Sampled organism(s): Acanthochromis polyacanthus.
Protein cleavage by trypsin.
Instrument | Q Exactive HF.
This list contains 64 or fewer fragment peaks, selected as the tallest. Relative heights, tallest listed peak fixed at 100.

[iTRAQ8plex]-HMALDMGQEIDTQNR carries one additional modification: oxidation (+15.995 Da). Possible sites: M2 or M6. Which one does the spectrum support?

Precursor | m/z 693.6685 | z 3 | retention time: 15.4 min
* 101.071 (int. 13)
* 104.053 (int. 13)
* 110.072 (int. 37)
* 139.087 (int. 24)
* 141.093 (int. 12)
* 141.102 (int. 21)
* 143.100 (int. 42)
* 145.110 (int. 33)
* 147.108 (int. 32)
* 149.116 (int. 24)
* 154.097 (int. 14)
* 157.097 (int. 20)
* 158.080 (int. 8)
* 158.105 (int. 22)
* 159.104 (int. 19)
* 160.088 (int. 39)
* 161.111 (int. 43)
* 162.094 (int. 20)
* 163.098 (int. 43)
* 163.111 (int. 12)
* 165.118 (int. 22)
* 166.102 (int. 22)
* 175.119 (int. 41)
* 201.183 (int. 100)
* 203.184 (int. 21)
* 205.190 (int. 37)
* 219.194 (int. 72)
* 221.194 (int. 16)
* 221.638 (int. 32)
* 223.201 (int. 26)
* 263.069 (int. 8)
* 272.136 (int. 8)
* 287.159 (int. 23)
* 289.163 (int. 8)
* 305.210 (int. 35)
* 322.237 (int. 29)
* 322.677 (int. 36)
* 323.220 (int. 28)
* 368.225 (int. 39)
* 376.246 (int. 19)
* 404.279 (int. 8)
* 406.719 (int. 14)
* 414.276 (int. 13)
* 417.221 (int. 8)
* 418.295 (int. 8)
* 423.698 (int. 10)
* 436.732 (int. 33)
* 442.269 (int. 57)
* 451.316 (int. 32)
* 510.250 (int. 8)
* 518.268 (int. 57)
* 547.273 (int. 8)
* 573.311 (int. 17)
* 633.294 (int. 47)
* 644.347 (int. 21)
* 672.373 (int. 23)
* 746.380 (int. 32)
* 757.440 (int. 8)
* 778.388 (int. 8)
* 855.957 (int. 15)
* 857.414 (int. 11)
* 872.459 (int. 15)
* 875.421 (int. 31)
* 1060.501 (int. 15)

[iTRAQ8plex]-HMALDM[Oxidation]GQEIDTQNR, modified at M6. Localization to M6 is in line with b2++ at 287.159, b3++ at 322.677 and b5++ at 436.732; localization to M2 is not.

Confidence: very strong
Assignments: 101.071 -> imm(Q), 104.053 -> imm(M), 110.072 -> imm(H), 175.119 -> y1, 221.638 -> b1++, 272.136 -> y2-NH3, 287.159 -> b2++, 289.163 -> y2, 305.210 -> cleaved tag, 322.677 -> b3++, 414.276 -> a1, 417.221 -> y3, 436.732 -> b5++, 442.269 -> b1, 510.250 -> b6++, 518.268 -> y4, 573.311 -> b2, 633.294 -> y5, 644.347 -> b3, 746.380 -> y6, 757.440 -> b4, 857.414 -> y7-H2O, 872.459 -> b5, 875.421 -> y7, 1060.501 -> y9